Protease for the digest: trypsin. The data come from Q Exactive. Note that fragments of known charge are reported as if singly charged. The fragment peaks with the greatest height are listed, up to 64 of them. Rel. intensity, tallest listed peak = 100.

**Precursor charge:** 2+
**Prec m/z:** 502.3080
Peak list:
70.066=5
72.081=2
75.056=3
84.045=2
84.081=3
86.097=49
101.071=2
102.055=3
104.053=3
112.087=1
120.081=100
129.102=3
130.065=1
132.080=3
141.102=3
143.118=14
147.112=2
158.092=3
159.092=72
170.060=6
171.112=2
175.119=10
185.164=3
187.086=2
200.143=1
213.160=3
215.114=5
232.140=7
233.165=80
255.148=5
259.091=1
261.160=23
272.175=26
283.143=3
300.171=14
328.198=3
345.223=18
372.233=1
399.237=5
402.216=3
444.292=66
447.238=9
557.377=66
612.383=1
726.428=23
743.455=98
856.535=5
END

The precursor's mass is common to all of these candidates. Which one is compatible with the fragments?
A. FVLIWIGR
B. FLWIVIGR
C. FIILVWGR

B.

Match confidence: 99%
What each peak is:
m/z 72.08: immonium V
m/z 86.10: immonium L/I
m/z 112.09: immonium R-NH3
m/z 120.08: immonium F
m/z 143.12: internal IG-CO
m/z 158.09: y1-NH3
m/z 159.09: immonium W
m/z 171.11: internal IG
m/z 175.12: y1
m/z 185.16: internal IV-CO
m/z 213.16: internal IV
m/z 215.11: y2-NH3
m/z 232.14: y2
m/z 233.17: a2
m/z 261.16: b2
m/z 272.18: internal LW-CO
m/z 300.17: internal LW
m/z 328.20: y3-NH3
m/z 345.22: y3
m/z 372.23: y6++
m/z 399.24: internal WIV
m/z 444.29: y4
m/z 447.24: b3
m/z 557.38: y5
m/z 726.43: y6-NH3
m/z 743.46: y6
m/z 856.54: y7